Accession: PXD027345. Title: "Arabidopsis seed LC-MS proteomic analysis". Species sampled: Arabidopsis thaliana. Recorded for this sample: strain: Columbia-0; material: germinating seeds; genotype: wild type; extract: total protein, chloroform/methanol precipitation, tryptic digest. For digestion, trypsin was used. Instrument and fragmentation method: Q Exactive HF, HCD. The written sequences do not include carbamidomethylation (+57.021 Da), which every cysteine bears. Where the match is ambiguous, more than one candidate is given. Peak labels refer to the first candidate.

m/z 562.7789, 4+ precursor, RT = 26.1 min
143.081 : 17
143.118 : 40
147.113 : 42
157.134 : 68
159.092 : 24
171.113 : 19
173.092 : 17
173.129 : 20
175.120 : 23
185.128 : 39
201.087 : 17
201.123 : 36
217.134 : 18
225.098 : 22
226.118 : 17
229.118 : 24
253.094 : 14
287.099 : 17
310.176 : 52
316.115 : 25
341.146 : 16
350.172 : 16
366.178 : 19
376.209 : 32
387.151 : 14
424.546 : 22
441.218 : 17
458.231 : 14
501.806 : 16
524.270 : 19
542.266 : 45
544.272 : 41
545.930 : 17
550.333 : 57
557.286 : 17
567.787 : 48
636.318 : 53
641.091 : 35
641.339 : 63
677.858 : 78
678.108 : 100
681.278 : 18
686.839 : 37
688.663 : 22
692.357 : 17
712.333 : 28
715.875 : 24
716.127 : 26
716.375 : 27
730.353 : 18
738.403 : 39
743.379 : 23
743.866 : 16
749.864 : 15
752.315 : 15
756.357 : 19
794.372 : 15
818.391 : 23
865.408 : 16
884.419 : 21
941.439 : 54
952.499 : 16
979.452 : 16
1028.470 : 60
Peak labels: 147.113: y1 | 310.176: y2 | 441.218: y3 | 542.266: y4 | 641.339: y5 | 756.357: y6 | 884.419: y8 | 941.439: y9 | 1028.470: y10 | 692.357: y13 2+ | 749.864: y14 2+ | 818.391: y15 2+ | 545.930: y15 3+ | 688.663: y19 3+ | 712.333: y20 3+ | 185.128: b2 | 865.408: b8 | 157.134: a2 | 316.115: internal AED | 366.178: internal DLH | 387.151: internal AAED
Rank 1: LAAEDLHDINKSGGADVTMYK
Confidence in the match: 99%
Molecular formula: C96H154N26O34S; Calculated monoisotopic mass: 2247.0841 Da; Mass error: +1.0 ppm; Explained intensity: 36%; Bond coverage: 14 of 20; Residues the ladder does not order: A3-L6, I9-K11, G14-A15